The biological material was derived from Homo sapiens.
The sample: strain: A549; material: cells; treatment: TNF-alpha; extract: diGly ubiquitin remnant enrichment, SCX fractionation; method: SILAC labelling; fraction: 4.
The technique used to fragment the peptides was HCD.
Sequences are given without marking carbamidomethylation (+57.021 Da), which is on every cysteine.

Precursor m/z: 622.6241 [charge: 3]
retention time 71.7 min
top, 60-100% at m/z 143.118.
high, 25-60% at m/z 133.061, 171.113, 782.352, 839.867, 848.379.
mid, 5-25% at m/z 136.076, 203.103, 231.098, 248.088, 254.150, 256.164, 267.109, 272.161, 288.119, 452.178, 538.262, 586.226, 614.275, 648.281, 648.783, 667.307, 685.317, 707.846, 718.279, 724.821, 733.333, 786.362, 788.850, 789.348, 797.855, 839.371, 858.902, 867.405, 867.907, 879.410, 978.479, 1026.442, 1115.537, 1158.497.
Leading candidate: GLTEGLHGFHVHEFGDN
Reliability: near certain, 99%
Monoisotopic mass: 1864.8493 Da; Mass error: +0.6 ppm; Matched intensity: 77%; Organism: Homo sapiens
Peak identities:
m/z 133.061: y1
m/z 248.088: y2
m/z 452.178: y4
m/z 718.279: y6
m/z 1158.497: y10
m/z 648.281: y11(2+)
m/z 733.333: y13(2+)
m/z 797.855: y14(2+)
m/z 848.379: y15(2+)
m/z 171.113: b2
m/z 272.161: b3
m/z 707.846: b13(2+)
m/z 867.405: b16(2+)
m/z 724.821: y13-17(2+)
m/z 788.850: y14-18(2+)
m/z 789.348: y14-17(2+)
m/z 839.371: y15-18(2+)
m/z 839.867: y15-17(2+)
m/z 254.150: b3-18
m/z 143.118: a2
m/z 203.103: int TE-28
m/z 231.098: int TE
m/z 267.109: int HE
m/z 288.119: int TEG
m/z 648.783: y11(2+) iso1
m/z 867.907: b16(2+) iso1